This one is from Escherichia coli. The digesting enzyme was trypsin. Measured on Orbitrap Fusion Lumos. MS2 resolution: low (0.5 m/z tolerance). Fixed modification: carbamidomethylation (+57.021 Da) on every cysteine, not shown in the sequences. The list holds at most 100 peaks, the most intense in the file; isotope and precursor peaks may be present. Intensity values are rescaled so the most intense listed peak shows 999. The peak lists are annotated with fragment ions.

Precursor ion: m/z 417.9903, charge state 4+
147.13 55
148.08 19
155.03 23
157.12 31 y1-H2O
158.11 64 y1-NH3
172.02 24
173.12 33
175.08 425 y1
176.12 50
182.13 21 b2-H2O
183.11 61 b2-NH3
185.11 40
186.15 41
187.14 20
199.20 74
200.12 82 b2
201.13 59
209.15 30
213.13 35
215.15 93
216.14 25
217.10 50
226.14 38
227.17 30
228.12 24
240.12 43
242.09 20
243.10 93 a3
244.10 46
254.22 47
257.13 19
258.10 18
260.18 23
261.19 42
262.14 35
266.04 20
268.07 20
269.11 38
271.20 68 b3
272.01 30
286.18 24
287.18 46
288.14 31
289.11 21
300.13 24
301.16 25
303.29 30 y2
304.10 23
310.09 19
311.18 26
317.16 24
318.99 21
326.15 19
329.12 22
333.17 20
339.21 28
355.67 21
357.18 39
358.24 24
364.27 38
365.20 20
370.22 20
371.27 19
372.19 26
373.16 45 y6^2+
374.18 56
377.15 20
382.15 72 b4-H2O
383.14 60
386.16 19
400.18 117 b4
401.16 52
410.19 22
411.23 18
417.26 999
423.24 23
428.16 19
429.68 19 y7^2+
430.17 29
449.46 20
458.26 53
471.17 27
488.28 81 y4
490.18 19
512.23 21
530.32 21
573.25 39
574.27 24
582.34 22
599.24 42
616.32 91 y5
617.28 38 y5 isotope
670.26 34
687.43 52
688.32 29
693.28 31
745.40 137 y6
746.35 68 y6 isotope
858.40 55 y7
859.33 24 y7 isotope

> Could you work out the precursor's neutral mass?
1667.932 Da, where the mass equals 4 times (m/z − 1.00728).

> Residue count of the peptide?
Its length is 15 residues.

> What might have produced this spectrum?
AKAEAQVIIEQANKR, probability 99%

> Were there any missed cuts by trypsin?
2, located after K2 and K14.

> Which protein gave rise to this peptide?
ATP synthase subunit b (atpF, P0ABA2), residues 68 to 82.